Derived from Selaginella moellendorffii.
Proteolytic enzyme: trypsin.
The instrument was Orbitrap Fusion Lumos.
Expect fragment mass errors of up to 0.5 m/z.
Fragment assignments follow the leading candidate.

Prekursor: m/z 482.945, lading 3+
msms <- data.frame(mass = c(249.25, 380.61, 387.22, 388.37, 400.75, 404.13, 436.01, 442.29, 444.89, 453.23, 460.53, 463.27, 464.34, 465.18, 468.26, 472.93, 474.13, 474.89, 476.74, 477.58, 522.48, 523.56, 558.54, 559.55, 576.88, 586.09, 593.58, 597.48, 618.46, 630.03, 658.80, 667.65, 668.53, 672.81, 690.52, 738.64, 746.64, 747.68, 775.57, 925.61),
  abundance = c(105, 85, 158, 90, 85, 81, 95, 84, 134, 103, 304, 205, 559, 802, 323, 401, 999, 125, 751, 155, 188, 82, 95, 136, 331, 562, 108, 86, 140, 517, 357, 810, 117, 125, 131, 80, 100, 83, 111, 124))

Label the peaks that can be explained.
ion	m/z
y4+	460.53
y5+ +V	559.55
y7+ +TD	775.57
y11++	586.09
y12++ +Y	667.65
b8++	444.89
b8-H2O++	436.01
a2+	249.25

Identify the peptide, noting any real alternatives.
IYKVPATDVEAIK (0.99)

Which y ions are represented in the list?
y4, y5, y7, y11 and y12.

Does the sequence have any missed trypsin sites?
1 missed: after K3.

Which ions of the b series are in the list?
b8.

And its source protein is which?
Guanosine nucleotide diphosphate dissociation inhibitor (SELMODRAFT_271917, D8SVI5), residues 115 to 127 (shared; other genes: 1).